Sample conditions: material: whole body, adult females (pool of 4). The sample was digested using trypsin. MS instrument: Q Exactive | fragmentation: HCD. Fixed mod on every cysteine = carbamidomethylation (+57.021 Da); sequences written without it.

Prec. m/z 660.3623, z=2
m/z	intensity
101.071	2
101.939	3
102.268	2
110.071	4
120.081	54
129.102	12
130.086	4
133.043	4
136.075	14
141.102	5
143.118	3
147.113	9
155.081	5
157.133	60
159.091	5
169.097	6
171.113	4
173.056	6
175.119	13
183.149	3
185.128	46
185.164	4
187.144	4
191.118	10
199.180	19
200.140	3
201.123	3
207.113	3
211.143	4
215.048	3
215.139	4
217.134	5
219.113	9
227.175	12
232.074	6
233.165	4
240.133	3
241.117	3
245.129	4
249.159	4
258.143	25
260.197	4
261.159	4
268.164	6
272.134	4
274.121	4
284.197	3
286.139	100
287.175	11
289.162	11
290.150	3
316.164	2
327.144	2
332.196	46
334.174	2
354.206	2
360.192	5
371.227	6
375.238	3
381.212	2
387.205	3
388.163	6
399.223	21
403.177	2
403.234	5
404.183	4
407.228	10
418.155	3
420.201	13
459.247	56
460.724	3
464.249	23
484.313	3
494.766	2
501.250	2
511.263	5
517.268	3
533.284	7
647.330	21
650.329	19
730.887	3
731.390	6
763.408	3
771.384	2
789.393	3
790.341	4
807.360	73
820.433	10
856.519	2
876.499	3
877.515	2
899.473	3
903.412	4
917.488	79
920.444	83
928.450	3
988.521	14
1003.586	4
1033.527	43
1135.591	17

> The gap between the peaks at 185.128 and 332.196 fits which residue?
The gap amounts to 147.068; the matching residue is phenylalanine (F) at residue mass 147.068.

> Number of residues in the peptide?
Its length is 12 residues.

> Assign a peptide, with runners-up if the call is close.
AIFAPGIWGPYK
ID confidence: very strong, 99%

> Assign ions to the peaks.
120.081: F immonium
129.102: y1-H2O
130.086: y1-NH3
136.075: Y immonium
141.102: int AP-CO
143.118: int GI-CO
147.113: y1
155.081: int PG
157.133: a2
159.091: W immonium
169.097: int AP
171.113: int GI
185.128: b2
191.118: int FA-CO
219.113: int FA
233.165: int IF-CO
261.159: int IF
268.164: int PGI
316.164: int FAP
332.196: b3
375.238: a4
403.234: b4
407.228: y3
459.247: y8^2
464.249: y4
494.766: y9^2
511.263: int PGIWG
650.329: y5
763.408: y6
820.433: y7
917.488: y8
988.521: y9
1135.591: y10
Another precursor seems to contribute: DGIILCNLMNR/2 at m/z 659.83, with b2 173.056, y1 175.119, b3 286.139, y2 289.162, b4 399.223, y3 420.201, y4 533.284, y5 647.330, y6 807.360, y7 920.444, y8 1033.527